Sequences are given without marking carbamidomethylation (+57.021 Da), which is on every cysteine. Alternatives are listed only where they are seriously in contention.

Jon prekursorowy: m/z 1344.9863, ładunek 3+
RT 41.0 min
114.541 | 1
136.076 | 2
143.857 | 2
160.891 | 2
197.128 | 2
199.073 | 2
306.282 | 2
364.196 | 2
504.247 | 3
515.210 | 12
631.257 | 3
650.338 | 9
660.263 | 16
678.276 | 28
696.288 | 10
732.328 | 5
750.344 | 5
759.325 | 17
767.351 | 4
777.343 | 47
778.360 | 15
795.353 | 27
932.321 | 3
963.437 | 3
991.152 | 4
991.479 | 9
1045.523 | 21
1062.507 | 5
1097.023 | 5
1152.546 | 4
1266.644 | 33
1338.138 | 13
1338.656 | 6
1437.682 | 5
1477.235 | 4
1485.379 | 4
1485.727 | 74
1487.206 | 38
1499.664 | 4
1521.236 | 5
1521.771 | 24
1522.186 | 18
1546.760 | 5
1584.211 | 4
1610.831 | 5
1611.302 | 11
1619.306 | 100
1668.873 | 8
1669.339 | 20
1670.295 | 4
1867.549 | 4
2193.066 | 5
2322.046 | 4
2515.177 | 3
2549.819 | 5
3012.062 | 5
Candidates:
1. GSESATYVPVAPPTPAWQPEIKPEPAWHDQDETSSVK selected as M+1 (60%)
Precursor neutral mass: 4031.937 Da (M+1 peak)
Peak annotations: 650.338: y6, 1499.664: y13, 750.344: y13^2, 2193.066: y19, 1097.023: y19^2, 1338.138: y23^2, 1485.727: y26^2, 1521.236: y27^2, 1619.306: y29^2, 696.288: b7, 795.353: b8, 991.479: b10, 1062.507: b11, 1152.546: y20-NH3^2, 515.210: b6-H2O, 678.276: b7-H2O, 777.343: b8-H2O, 1338.656: prec-H2O^3, 197.128: int. VP, 136.076: immonium Y

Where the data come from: Sample origin: Homo sapiens. Peptides were generated by digestion with trypsin. Fragmentation | HCD.